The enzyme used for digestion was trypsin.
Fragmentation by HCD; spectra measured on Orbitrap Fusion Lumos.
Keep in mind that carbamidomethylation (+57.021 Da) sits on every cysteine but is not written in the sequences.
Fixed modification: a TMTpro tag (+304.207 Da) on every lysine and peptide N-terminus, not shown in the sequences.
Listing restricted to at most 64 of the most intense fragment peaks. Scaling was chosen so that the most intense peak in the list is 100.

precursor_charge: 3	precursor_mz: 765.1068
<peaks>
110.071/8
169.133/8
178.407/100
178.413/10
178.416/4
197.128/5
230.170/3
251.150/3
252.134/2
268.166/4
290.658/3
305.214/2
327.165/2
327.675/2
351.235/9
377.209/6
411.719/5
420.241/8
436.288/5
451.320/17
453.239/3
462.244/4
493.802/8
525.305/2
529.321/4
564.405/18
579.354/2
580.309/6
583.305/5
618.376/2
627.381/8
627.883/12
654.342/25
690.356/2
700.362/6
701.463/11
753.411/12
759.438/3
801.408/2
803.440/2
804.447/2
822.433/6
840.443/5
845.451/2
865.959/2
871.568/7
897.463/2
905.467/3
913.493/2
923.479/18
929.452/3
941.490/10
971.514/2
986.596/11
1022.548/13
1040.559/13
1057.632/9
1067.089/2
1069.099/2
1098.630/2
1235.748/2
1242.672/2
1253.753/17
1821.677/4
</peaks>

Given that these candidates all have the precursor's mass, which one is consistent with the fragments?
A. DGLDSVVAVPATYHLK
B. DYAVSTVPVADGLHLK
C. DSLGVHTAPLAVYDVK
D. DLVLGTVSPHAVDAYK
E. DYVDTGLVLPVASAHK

Answer B: DYAVSTVPVADGLHLK.

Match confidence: 0.99
Marked peaks: 451.320: y1 | 564.405: y2 | 701.463: y3 | 351.235: y3++ | 871.568: y5 | 436.288: y5++ | 986.596: y6 | 493.802: y6++ | 1057.632: y7 | 529.321: y7++ | 1253.753: y9 | 627.381: y9++ | 420.241: b1 | 583.305: b2 | 654.342: b3 | 753.411: b4 | 840.443: b5 | 941.490: b6 | 1040.559: b7 | 1235.748: y9-H2O | 618.376: y9-H2O++ | 822.433: b5-H2O | 923.479: b6-H2O | 1022.548: b7-H2O | 913.493: a6 | 759.438: prec-NH3+++ | 169.133: internal-VP-CO | 197.128: internal-VP | 251.150: internal-LH | 268.166: internal-PVA | 110.071: immonium H | 305.214: intact tag | 627.883: y9++ isotope